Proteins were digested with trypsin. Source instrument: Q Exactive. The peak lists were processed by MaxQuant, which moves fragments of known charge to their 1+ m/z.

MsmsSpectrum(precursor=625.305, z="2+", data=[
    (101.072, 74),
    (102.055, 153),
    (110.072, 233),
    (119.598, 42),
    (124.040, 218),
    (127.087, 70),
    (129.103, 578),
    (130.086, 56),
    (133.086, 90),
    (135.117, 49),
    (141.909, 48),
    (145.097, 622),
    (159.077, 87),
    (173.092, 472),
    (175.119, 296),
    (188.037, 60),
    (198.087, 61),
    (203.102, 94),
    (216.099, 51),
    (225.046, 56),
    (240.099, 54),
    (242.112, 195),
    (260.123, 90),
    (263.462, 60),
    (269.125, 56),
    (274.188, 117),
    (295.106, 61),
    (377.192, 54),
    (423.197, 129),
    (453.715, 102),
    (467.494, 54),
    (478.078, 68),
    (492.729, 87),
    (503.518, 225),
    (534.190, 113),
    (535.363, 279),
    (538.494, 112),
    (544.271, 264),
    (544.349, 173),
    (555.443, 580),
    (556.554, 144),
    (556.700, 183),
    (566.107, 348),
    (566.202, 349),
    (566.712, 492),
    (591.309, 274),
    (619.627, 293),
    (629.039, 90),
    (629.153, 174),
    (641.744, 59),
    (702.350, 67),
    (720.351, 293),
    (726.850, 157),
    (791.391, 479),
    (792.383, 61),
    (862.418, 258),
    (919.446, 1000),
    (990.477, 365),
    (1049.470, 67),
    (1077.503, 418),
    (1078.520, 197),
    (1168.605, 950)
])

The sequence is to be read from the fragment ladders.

Precursor at m/z 625.305 and 2+, hence neutral mass 1248.595 Da.

Series: y; read from: C-terminus; start: water plus a proton (19.018):
y1 175.119: +156.101 = R
y2 274.188: +99.069 = V
y? 591.309: +317.121 = maybe M + W; order not shown
y? 720.351: +129.042 = E
y? 791.391: +71.040 = A
y? 862.418: +71.027 = A
y? 919.446: +57.028 = G
y? 990.477: +71.031 = A
y? 1077.503: +87.026 = S
Spacing between the final y ion and MH+: 172.10 = maybe A + T; order not shown

The b ions, taken from the N-terminus, build up from a proton (1.007):
b2 173.092: +172.085 = maybe A + T; order not shown
b3 260.123: +87.031 = S

Result: (172.085 Da)SAGAAE(317.121 Da)VR, incomplete where a mass is shown.

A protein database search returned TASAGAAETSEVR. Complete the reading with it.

- TA: calculated 172.085, observed 172.085
- TSE: calculated 317.122, observed 317.121
Calculated mass 1248.595 Da; observed 1248.595 Da.

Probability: 99%
Interpreted peaks: [(919.446, "y9"), (145.097, "a2"), (791.391, "y7"), (173.092, "b2"), (1077.503, "y11"), (990.477, "y10"), (175.119, "y1"), (720.351, "y6"), (591.309, "y5"), (862.418, "y8"), (242.112, "b3-H2O"), (102.055, "immonium E"), (423.197, "y8-NH3 2+"), (274.188, "y2"), (260.123, "b3"), (702.350, "y6-H2O"), (198.087, "internal SAG-H2O"), (216.099, "internal SAG")]